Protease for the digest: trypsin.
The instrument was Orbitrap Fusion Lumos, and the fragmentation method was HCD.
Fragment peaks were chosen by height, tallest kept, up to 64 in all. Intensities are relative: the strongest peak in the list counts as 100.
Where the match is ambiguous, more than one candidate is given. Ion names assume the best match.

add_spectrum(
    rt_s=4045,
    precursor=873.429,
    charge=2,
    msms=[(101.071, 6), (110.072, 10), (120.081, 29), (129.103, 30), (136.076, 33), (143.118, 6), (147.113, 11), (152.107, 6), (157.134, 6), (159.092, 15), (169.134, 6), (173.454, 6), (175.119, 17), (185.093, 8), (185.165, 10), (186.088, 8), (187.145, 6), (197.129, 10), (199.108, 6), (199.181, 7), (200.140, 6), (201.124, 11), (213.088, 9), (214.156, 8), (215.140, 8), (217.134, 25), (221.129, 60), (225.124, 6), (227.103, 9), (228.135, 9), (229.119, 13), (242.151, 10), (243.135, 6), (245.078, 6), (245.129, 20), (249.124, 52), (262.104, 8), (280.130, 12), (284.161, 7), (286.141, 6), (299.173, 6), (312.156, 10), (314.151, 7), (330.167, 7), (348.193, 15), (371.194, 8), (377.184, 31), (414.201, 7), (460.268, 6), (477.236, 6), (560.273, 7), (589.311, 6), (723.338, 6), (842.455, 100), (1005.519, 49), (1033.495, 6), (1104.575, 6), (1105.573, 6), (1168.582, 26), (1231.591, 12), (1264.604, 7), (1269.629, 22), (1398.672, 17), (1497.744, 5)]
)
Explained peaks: [(120.081, "imm F"), (136.076, "imm Y"), (159.092, "imm W"), (175.119, "y1"), (201.124, "internal VE-28"), (221.129, "a2"), (229.119, "internal VE"), (249.124, "b2"), (286.141, "internal GVE"), (312.156, "internal VET-18"), (330.167, "internal VET"), (348.193, "b3"), (460.268, "y3"), (477.236, "b4"), (560.273, "b5-18"), (589.311, "y4"), (723.338, "b6-18"), (842.455, "y7"), (1005.519, "y8"), (1168.582, "y9"), (1269.629, "y10"), (1398.672, "y11"), (1497.744, "y12")]
Top candidate: TFVETYYPGVEVWR (prob. 99%)
PTMs: none
Calculated monoisotopic mass: 1744.8461 Da
Explained intensity: 57%
Order not shown by the fragments: T1-F2, P8-V10, V12-W13